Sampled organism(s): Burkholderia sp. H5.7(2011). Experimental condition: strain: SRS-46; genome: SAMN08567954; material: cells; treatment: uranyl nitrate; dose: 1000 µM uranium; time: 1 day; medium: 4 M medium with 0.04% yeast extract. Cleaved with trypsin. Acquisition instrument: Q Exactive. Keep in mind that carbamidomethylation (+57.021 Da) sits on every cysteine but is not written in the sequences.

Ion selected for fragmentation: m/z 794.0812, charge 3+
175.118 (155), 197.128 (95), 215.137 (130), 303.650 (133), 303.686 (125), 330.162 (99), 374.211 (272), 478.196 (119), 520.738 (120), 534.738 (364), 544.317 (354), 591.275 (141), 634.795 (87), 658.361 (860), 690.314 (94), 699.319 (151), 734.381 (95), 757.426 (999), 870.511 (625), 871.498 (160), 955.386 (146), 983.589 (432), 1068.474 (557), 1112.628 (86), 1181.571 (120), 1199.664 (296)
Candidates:
1. AATHPDGM[+15.9949]TGLLSELLVNGLAQR, very strong, 99%
Mods: oxidation on M8; Calculated monoisotopic mass: 2379.2216 Da; Mass error: +0.1 ppm; Explained intensity: 87%; Cleavages seen: 11 of 22; Source protein: Uncharacterized protein (VL15_04870, A0A0J5XGE7); Location: 71-93; Precursor neutral mass: 2379.222 Da; Residues the ladder does not order: A1-G10, G19-L20, A21-Q22
Ions assigned:
| m/z | ion |
|---|---|
| 757.426 | y7 |
| 658.361 | y6 |
| 870.511 | y8 |
| 1068.474 | b11 |
| 983.589 | y9 |
| 534.738 | b11^2+ |
| 544.317 | y5 |
| 1199.664 | y11 |
| 374.211 | y3 |
| 175.118 | y1 |
| 699.319 | b14^2+ |
| 955.386 | b10 |
| 591.275 | b12^2+ |
| 1181.571 | b12 |
| 478.196 | b10^2+ |
| 330.162 | internal LSE |
| 690.314 | b14-18^2+ |
| 634.795 | b13^2+ |
| 1112.628 | y10 |